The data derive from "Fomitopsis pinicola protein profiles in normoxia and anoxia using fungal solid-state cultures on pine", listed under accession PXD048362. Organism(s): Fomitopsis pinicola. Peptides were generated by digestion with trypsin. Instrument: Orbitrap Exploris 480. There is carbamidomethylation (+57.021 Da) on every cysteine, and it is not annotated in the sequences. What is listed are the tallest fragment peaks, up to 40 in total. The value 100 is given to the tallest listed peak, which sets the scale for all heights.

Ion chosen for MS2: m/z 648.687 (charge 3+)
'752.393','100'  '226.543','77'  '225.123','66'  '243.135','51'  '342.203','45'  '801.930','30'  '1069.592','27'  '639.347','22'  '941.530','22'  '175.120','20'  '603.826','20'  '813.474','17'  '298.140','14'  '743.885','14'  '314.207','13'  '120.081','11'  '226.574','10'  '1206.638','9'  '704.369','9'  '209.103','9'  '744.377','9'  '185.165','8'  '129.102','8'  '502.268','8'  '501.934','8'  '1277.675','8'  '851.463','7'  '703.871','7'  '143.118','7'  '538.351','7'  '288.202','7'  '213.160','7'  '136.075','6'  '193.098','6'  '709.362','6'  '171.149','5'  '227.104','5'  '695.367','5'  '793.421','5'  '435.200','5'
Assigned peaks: y1 (175.120); y2 (288.202); y4 (538.351); y6 (813.474); y7 (941.530); y8 (1069.592); y9 (1206.638); y9(2+) (603.826); y10 (1277.675); y10(2+) (639.347); y11(2+) (703.871); y12(2+) (752.393); y13(2+) (801.930); y14(2+) (851.463); b2 (243.135); b3 (342.203); b9(2+) (502.268); y12-NH3(2+) (743.885); y13-NH3(2+) (793.421); b2-H2O (225.123); a3 (314.207); LV-CO internal (185.165); AH internal (209.103); LV internal (213.160); PE internal (227.104); PEA internal (298.140); PEAH internal (435.200); immonium F (120.081); y11(2+) M+1 (704.369)
Leading candidate: (ac)-SLVVPEAHQQFQHILR
Assignment confidence: 0.99
Modified residues: acetylation on the N-terminus; Chemical formula: C88H138N26O24; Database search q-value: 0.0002; From protein: Ribosomal protein S13 (FOMPIDRAFT_1024012, S8FNI3); Protein positions: 2-17; Neutral mass: 1943.039 Da